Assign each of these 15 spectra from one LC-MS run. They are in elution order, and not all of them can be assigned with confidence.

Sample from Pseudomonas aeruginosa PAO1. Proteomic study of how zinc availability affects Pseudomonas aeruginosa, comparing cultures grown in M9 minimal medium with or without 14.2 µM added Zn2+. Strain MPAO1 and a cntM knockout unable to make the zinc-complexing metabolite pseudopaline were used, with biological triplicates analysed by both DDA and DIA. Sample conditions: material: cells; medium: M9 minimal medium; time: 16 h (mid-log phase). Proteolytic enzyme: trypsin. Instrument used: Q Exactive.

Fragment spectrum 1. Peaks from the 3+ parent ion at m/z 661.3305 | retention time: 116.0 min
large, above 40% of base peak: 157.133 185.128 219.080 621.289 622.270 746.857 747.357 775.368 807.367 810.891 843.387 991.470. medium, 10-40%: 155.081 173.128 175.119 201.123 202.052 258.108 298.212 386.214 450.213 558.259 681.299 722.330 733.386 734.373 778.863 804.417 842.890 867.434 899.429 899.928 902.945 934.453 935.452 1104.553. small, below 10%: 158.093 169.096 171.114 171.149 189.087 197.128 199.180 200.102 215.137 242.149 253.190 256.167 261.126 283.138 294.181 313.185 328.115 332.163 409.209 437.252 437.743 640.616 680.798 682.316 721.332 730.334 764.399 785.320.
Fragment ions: none
Best match: none found

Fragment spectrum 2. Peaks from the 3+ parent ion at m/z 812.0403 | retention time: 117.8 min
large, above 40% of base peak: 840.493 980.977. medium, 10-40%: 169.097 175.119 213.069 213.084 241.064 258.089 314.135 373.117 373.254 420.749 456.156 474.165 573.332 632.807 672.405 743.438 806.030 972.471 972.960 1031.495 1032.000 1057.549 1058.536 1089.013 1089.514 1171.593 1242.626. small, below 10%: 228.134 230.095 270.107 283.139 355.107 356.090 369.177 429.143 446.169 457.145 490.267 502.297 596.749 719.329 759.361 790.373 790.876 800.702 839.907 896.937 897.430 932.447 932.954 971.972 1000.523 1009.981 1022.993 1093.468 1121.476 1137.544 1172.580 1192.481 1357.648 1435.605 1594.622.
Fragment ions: {"y8": 840.493, "y19(2+)": 980.977, "b3": 373.117, "b4": 474.165, "y8(2+)": 420.749, "y5": 573.332, "y21(2+) iso1": 1089.514, "y20(2+) iso1": 1032.000, "y6": 672.405, "y1": 175.119, "y7": 743.438, "b4-18": 456.156, "y12": 1242.626, "y19-17(2+)": 972.471, "y21(2+)": 1089.013, "y20(2+)": 1031.495, "internal-PA": 169.097, "y3": 373.254, "y10": 1057.549, "b2": 258.089, "internal-PDT": 314.135, "precursor-18(3+)": 806.030, "y11": 1171.593, "y15(2+) iso1": 790.876, "y18(2+) iso1": 932.954, "a2": 230.095, "a4": 446.169, "y4": 502.297, "b11": 1192.481, "y18(2+)": 932.447, "y22(2+)": 1137.544, "y17(2+)": 896.937, "y9": 1000.523, "b3-18": 355.107, "y15(2+)": 790.373, "internal-PAN": 283.139, "y16(2+)": 839.907, "b15": 1594.622, "y19-18(2+)": 971.972, "y20-17(2+)": 1022.993}
Best match: C[+57.0215]PDTPANVTVDANGC[+57.0215]PAVAEVVR with a sodium ion in place of a proton (+21.982 Da) (unlocalised) (prob. 90%)
Species: Pseudomonas aeruginosa

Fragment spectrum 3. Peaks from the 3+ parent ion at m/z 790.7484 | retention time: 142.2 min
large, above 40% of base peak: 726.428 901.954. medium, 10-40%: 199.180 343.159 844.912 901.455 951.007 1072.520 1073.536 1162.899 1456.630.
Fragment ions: {"y7": 726.428, "y17(2+)": 901.455, "a2": 199.180, "y16(2+)": 844.912, "y18(2+)": 951.007, "y20(2+)": 1072.520, "internal-DQV": 343.159}
Best match: LIDQVLGEATPEQVEGGVPIQR plus a sodium ion in place of a proton (+21.982 Da), site not determined (prob. 25%)

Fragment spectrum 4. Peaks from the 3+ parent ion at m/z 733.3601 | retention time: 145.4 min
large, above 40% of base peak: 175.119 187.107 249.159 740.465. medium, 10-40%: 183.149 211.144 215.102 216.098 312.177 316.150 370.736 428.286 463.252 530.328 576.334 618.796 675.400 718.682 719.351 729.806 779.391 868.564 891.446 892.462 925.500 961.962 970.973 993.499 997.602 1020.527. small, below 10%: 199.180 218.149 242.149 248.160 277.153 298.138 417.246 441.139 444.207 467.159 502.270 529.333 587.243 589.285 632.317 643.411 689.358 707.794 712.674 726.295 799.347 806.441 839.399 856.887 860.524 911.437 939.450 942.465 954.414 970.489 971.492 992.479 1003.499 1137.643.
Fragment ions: {"a2": 187.107, "y6": 740.465, "y1": 175.119, "y4": 530.328, "b13(2+)": 729.806, "internal-PI-28": 183.149, "b2": 215.102, "internal-PI": 211.144, "y7": 868.564, "y6(2+)": 370.736, "y15(2+)": 891.446, "b3": 316.150, "y8": 997.602, "y5": 643.411, "b3-18": 298.138, "y17(2+)": 992.479, "b17-17(2+)": 939.450, "y3": 417.246}
Best match: DVTTGDTLC[+57.0215]SIEKPIILER plus a calcium ion in place of two protons (+37.947 Da), site not determined (prob. 90%)
Species: Pseudomonas aeruginosa

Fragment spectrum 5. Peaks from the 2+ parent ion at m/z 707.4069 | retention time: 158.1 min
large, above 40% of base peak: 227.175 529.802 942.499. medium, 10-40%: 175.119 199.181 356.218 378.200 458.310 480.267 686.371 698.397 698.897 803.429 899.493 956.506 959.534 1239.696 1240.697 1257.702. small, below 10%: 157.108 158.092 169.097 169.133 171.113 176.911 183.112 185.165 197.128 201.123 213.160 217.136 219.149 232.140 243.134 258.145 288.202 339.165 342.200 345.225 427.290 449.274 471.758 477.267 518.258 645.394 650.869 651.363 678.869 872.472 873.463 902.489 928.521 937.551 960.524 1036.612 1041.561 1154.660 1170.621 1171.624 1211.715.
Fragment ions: {"b2": 227.175, "internal-ELL": 356.218, "y1": 175.119, "a2": 199.181, "y4": 458.310, "b12 iso1": 1240.697, "b9": 956.506, "b3": 378.200, "b12": 1239.696, "precursor-17(2+)": 698.897, "precursor-18(2+)": 698.397, "y10": 1036.612, "y12(2+)": 650.869, "y11-17": 1170.621, "y9": 937.551, "y2": 232.140, "a4": 449.274, "y1-18": 157.108, "y1-17": 158.092, "y3": 345.225, "b4": 477.267}
Best match: ILEVPVGPELLGR, carrying a sodium ion in place of a proton (+21.982 Da) at an undetermined site (prob. 90%)
Species: Pseudomonas aeruginosa

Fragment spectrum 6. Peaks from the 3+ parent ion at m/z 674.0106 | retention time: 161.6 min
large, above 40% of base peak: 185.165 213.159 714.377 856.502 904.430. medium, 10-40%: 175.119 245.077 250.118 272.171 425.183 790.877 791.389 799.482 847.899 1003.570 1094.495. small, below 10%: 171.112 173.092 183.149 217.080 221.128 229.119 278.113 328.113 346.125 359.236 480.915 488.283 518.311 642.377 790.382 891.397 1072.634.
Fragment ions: {"y6": 714.377, "a2": 185.165, "y16(2+)": 904.430, "b2": 213.159, "y15(2+)": 847.899, "y1": 175.119, "y14(2+)": 790.382, "y4": 488.283, "internal-LD": 229.119, "y3": 359.236}
Best match: LVLDLETNGTLDPEEAIR + a sodium ion in place of a proton (+21.982 Da) (site open) (prob. 40%)

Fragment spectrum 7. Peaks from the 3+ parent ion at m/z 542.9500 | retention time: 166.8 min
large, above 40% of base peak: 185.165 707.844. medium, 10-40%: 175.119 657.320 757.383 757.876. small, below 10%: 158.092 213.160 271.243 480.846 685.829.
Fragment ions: {"y11(2+)": 707.844, "a2": 185.165, "y1": 175.119, "y10(2+)": 657.320, "y12(2+)": 757.383, "b2": 213.160, "y1-17": 158.092}
Best match: LVTEEEFENIIIR with a sodium ion in place of a proton (+21.982 Da) (unlocalised) (prob. 40%)

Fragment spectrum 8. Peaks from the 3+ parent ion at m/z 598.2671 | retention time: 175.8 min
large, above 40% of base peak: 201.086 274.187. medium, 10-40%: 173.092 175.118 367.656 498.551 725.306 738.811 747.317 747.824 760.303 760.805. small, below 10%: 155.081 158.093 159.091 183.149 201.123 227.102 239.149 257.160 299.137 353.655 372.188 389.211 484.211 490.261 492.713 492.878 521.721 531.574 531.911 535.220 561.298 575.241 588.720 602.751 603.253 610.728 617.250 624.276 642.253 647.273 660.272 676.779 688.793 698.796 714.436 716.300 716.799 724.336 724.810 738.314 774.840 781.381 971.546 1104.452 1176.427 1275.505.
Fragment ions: {"y2": 274.187, "b2": 201.086, "y1": 175.118, "a2": 173.092, "y13(2+) iso1": 747.824, "y13(2+)": 747.317, "y13-17(2+)": 738.811, "y13(3+)": 498.551, "y5": 561.298, "y13-18(2+)": 738.314, "y2-17": 257.160, "y7": 781.381, "y3-17": 372.188, "y11(2+)": 642.253, "y12(2+)": 698.796, "y4": 490.261, "y1-17": 158.093, "y3": 389.211, "y14(3+) iso1": 531.911, "y14(3+)": 531.574}
Best match: AEVPLGEMFGYATDVR, carrying a calcium ion in place of two protons (+37.947 Da) at an undetermined site (prob. 90%)

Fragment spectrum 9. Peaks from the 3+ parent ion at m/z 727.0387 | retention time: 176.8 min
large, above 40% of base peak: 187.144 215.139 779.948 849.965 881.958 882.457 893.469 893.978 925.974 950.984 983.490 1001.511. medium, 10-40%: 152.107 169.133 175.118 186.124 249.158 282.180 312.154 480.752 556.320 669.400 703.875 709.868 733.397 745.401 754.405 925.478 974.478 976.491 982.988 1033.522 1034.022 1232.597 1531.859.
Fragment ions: {"y18-64(2+)": 950.984, "y16-64(2+)": 849.965, "a2": 187.144, "y16(2+) iso1": 882.457, "b2": 215.139, "y19-64(2+)": 1001.511, "y16(2+)": 881.958, "y1": 175.118, "y6-64": 669.400, "y19(2+) iso1": 1034.022, "y6": 733.397, "y17(2+)": 925.478, "y18(2+)": 982.988, "y8": 976.491, "y18-17(2+)": 974.478, "y19(2+)": 1033.522, "b3-18": 312.154, "y5-64": 556.320, "internal-PAI": 282.180}
Best match: LTDSPAILAIGEQDLGLQM[+15.9949]R and a sodium ion in place of a proton (+21.982 Da), position not fixed by the fragments (prob. 40%)

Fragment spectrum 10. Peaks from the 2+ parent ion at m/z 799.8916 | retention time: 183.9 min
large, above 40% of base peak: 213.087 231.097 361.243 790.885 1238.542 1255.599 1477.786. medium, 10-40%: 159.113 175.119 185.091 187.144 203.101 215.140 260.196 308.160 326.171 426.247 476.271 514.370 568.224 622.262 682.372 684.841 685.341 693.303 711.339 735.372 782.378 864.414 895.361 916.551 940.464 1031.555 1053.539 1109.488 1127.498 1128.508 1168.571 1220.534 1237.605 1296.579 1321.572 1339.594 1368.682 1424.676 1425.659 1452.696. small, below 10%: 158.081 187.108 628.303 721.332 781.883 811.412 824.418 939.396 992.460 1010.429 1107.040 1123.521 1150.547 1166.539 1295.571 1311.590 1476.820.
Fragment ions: {"y11": 1255.599, "b11": 1238.542, "precursor-18(2+)": 790.885, "b2-18": 213.087, "b2": 231.097, "y3": 361.243, "b12": 1339.594, "b3-18": 326.171, "b12-18": 1321.572, "y10": 1168.571, "b13": 1452.696, "y2": 260.196, "internal-TI-28": 187.144, "b11-18": 1220.534, "y12": 1368.682, "y13(2+)": 735.372, "a13": 1424.676, "y8": 940.464, "a2": 203.101, "y12(2+) iso1": 685.341, "y11-18": 1237.605, "y9": 1053.539, "y12(2+)": 684.841, "y4": 476.271, "internal-TI": 215.140, "y10-18": 1150.547, "b9": 1010.429, "b10": 1123.521, "b8": 939.396, "y11(2+)": 628.303, "y7": 811.412, "a12": 1311.590}
Best match: ETISDLEEALDTLK plus a sodium ion in place of a proton (+21.982 Da), site not determined (prob. 90%)
Species: Pseudomonas aeruginosa

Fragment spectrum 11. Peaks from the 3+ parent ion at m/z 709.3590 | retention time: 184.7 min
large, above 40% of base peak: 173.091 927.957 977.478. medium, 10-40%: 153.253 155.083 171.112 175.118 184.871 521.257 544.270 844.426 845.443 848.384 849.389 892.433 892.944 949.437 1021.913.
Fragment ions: {"b2": 173.091, "y17(2+)": 927.957, "y18(2+)": 977.478, "y7": 848.384, "y8": 949.437, "y16(2+)": 892.433, "y1": 175.118, "b2-18": 155.083, "internal-AV": 171.112}
Best match: TAVAAADVVMILTPDEFQGR with a sodium ion in place of a proton (+21.982 Da) (unlocalised) (prob. 40%)

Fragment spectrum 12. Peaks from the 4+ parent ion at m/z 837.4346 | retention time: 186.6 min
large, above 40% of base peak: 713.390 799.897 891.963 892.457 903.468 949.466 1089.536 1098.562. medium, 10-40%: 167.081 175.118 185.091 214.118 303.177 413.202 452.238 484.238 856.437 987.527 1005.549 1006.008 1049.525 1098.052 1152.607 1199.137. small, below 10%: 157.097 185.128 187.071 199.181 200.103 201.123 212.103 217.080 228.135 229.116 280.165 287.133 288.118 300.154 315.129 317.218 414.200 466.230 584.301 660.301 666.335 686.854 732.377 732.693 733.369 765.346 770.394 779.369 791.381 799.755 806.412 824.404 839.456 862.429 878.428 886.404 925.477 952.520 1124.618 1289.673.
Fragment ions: {"y13(2+)": 799.897, "y19(2+) iso1": 1098.562, "y19-17(2+)": 1089.536, "b8": 892.457, "y16(2+)": 949.466, "y6": 713.390, "y15(2+)": 891.963, "y18(2+)": 1049.525, "y19(2+)": 1098.052, "b10": 1152.607, "internal-PSLD": 413.202, "y2": 303.177, "y1": 175.118, "y14(2+)": 856.437, "internal-PSLDA": 484.238, "y17(2+)": 1006.008, "internal-PS-18": 167.081, "b9-18": 987.527, "internal-PS": 185.091, "b9": 1005.549, "internal-PS-28": 157.097, "y8": 925.477, "internal-LDA": 300.154, "internal-SL": 201.123, "y11(2+)": 686.854, "internal-LD": 229.116, "y19(3+)": 732.377, "y13-17(2+)": 791.381, "internal-DA": 187.071, "internal-AI": 185.128}
Best match: TAPLH[+57.0215]LDSLFPSLDAIPEQYRPDAPIEQR (prob. 50%) / [+57.0215]-TAPLHLDSLFPSLDAIPEQYRPDAPIEQR (prob. 15%)

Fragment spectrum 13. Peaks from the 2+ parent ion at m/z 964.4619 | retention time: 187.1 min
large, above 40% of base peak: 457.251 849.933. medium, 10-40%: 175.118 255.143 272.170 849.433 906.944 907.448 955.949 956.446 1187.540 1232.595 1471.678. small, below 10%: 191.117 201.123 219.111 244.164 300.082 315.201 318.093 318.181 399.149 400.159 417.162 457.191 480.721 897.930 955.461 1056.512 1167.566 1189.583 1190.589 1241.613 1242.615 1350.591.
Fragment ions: {"y4": 457.251, "y15(2+) iso1": 849.933, "y15(2+)": 849.433, "b13": 1471.678, "y16(2+) iso1": 907.448, "y16(2+)": 906.944, "precursor-17(2+) iso1": 956.446, "y11-17": 1232.595, "precursor-17(2+)": 955.949, "y2": 272.170, "y2-17": 255.143, "y1": 175.118, "b3": 318.093, "b4": 417.162, "b4-18": 399.149, "b3-18": 300.082, "y16-18(2+)": 897.930, "precursor-18(2+)": 955.461, "b10-18": 1056.512}
Best match: DDSVYVPLANLFDGQPR plus a sodium ion in place of a proton (+21.982 Da), site not determined (prob. 40%)

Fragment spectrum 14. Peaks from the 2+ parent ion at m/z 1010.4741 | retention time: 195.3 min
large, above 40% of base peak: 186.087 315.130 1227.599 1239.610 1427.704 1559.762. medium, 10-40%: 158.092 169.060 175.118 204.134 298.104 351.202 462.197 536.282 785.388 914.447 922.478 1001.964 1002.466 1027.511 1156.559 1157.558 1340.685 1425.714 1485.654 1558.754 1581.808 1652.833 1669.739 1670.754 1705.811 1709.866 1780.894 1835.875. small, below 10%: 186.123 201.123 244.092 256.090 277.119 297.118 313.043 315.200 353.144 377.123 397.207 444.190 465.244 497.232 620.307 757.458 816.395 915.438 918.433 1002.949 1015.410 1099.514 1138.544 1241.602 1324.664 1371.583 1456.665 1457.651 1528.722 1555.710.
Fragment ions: {"b2": 186.087, "b3": 315.130, "y14": 1427.704, "y12": 1227.599, "y15 iso1": 1559.762, "y3": 351.202, "y2": 204.134, "y15": 1558.754, "a2": 158.092, "b4": 462.197, "precursor-17(2+) iso1": 1002.466, "y10": 1027.511, "y9": 914.447, "y13": 1340.685, "y16": 1705.811, "y11 iso1": 1157.558, "precursor-17(2+)": 1001.964, "y5": 536.282, "y11": 1156.559, "b16 iso1": 1670.754, "b3-17": 298.104, "b16": 1669.739, "b2-17": 169.060, "b13": 1371.583, "y4": 465.244, "y11-18": 1138.544, "b15": 1555.710, "internal-SL": 201.123, "y2-18": 186.123, "b4-18": 444.190, "b3-18": 297.118, "internal-EF": 277.119}
Best match: NAEFMSLAEIEGGIANFGK with a sodium ion in place of a proton (+21.982 Da); the site is not settled (prob. 90%)
Species: Pseudomonas aeruginosa

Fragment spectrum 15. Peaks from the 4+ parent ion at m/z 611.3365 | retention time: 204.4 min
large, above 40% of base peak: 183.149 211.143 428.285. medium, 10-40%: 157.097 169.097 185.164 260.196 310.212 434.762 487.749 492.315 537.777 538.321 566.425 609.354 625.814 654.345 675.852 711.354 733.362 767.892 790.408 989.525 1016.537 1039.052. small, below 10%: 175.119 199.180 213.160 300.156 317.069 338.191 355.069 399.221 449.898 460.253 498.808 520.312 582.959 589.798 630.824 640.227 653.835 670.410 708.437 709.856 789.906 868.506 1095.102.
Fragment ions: none
Best match: no peptide assigned